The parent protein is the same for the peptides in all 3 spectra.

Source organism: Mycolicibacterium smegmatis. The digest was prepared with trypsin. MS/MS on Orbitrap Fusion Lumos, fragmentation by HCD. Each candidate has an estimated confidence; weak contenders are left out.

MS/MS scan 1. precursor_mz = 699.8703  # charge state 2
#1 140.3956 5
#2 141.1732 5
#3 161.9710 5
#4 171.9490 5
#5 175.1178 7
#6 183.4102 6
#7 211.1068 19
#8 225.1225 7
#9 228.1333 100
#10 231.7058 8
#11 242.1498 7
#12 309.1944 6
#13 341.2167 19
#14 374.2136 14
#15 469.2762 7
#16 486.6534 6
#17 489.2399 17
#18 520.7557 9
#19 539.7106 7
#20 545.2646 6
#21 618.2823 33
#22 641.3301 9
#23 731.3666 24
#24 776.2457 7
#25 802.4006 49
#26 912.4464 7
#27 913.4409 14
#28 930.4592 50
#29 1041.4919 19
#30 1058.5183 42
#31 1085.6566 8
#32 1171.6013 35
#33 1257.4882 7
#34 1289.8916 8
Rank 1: VQIQQAIEDAQR
Posterior probability: 99%
Lower-ranked matches: none
Peak assignments: 175.12 = y1+, 211.11 = b2-NH3+, 228.13 = b2+, 242.15 = int QI, 341.22 = b3+, 374.21 = y3+, 469.28 = b4+, 489.24 = y4+, 520.76 = y9-H2O++, 618.28 = y5+, 641.33 = y11-H2O++, 731.37 = y6+, 802.40 = y7+, 912.45 = y8-H2O+, 913.44 = y8-NH3+, 930.46 = y8+, 1041.49 = y9-NH3+, 1058.52 = y9+, 1171.60 = y10+

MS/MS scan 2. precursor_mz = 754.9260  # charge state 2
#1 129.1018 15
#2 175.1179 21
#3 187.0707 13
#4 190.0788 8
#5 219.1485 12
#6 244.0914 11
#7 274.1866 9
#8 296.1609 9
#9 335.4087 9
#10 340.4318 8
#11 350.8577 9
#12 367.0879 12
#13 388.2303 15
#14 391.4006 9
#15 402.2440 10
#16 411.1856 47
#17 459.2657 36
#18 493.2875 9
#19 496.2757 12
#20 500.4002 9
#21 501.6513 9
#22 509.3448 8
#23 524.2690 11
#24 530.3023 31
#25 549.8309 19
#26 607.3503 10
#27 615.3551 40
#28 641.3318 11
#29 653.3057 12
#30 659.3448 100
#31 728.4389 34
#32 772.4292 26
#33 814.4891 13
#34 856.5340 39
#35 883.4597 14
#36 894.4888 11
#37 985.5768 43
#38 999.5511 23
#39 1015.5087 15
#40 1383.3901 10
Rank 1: (pyro)-QLADIEKLQVNVR
Posterior probability: 99%
Lower-ranked matches: none
Peak assignments: 175.12 = y1+, 187.07 = int AD, 274.19 = y2+, 296.16 = b3+, 388.23 = y3+, 411.19 = b4+, 493.29 = y8++, 496.28 = a5+, 524.27 = b5+, 549.83 = y9++, 607.35 = y10++, 615.36 = y5+, 653.31 = b6+, 728.44 = y6+, 856.53 = y7+, 894.49 = b8+, 985.58 = y8+
Likely interfering peptide: KIAAGTTGLGEFVDQIEAGQVR, 3+, precursor 754.07. Ions: 402.24 = y3+, 459.27 = y4+, 530.30 = y5+, 659.34 = y6+, 772.43 = y7+, 1015.51 = y9+

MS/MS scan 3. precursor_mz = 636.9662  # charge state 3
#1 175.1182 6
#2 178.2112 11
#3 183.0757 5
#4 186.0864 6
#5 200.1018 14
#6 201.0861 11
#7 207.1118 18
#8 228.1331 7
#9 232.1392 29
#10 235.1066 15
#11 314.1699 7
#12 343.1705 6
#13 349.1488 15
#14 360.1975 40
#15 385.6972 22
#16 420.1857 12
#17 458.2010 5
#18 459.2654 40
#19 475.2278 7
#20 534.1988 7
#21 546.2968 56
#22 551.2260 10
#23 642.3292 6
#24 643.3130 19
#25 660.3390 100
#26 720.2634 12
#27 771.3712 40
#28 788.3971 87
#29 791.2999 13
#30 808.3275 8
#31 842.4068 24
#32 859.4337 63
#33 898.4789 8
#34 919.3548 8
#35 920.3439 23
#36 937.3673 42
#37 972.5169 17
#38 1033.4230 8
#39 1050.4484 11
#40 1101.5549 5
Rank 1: YANAMGEAELAQNSVQGR
Posterior probability: 99%
Lower-ranked matches: none
Peak assignments: 175.12 = y1+, 183.08 = int EA-H2O, 186.09 = int AN, 200.10 = int AQ, 201.09 = int EA, 207.11 = a2+, 228.13 = int VQ, 232.14 = y2+, 235.11 = b2+, 314.17 = int AEL, 343.17 = y3-NH3+, 349.15 = b3+, 360.20 = y3+, 385.70 = y7-H2O++, 420.19 = b4+, 459.27 = y4+, 534.20 = b5-NH3+, 546.30 = y5+, 551.23 = b5+, 642.33 = y6-H2O+, 643.31 = y6-NH3+, 660.34 = y6+, 720.26 = b7-NH3+, 771.37 = y7-NH3+, 788.40 = y7+, 791.30 = b8-NH3+, 808.33 = b8+, 842.41 = y8-NH3+, 859.43 = y8+, 919.35 = b9-H2O+, 920.34 = b9-NH3+, 937.37 = b9+, 972.52 = y9+, 1033.42 = b10-NH3+, 1050.45 = b10+, 1101.55 = y10+

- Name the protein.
  35 kDa protein (MSMEG_2695, A0QVU2).

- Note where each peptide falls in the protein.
  VQIQQAIEDAQR (28-39), QLADIEKLQVNVR (65-77), YANAMGEAELAQNSVQGR (197-214).

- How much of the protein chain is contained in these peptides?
  Sequence coverage is 15% (43 of 279 residues).